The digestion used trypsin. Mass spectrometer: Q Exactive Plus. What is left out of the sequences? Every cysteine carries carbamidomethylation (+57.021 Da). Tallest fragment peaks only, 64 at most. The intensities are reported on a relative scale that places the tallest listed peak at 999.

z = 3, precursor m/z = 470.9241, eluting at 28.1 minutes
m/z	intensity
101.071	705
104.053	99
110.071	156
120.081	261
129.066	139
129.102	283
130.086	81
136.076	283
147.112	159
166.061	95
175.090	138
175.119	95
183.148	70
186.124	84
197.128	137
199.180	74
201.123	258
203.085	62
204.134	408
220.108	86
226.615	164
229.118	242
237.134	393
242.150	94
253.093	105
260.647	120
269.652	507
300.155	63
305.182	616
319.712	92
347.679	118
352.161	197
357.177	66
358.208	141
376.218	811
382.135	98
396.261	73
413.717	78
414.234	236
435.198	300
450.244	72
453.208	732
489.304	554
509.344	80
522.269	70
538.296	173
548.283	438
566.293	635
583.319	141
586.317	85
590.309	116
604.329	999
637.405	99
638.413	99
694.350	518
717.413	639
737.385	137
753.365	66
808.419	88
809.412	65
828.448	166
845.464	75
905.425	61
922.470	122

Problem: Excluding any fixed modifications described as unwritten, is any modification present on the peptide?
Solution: No reportable modification.

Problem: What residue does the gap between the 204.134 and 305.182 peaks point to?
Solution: The step is 101.048; threonine (T) has residue mass 101.048 and matches it.

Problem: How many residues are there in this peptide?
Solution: The peptide has 13 residues.

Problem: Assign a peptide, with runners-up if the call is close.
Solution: VHDTIQLDIATGK
Probability: 0.99
Also possible: -

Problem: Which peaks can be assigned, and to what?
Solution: 101.071 = Imm-Q; 110.071 = Imm-H; 129.102 = y1-18; 130.086 = y1-17; 147.112 = y1; 186.124 = y2-18; 201.123 = int(LD-28); 204.134 = y2; 229.118 = int(LD); 237.134 = b2; 242.150 = int(IQ); 253.093 = int(HD); 300.155 = int(DIA); 305.182 = y3; 347.679 = b6(2+); 352.161 = b3; 357.177 = int(QLD); 358.208 = y4-18; 376.218 = y4; 414.234 = y8-18(2+); 435.198 = b4-18; 453.208 = b4; 489.304 = y5; 538.296 = a5; 548.283 = b5-18; 566.293 = b5; 586.317 = y6-18; 604.329 = y6; 694.350 = b6; 717.413 = y7; 828.448 = y8-17; 845.464 = y8; 922.470 = b8

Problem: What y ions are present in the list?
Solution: y1, y2, y3, y4, y5, y6, y7 and y8.

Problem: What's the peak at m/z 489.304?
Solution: That's y5 at m/z 489.304, in other words the last 5 residues (IATGK), charge 1+.

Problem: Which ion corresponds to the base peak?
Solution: The identity of the m/z 604.329 peak is y6: the last 6 residues (DIATGK), charge 1+.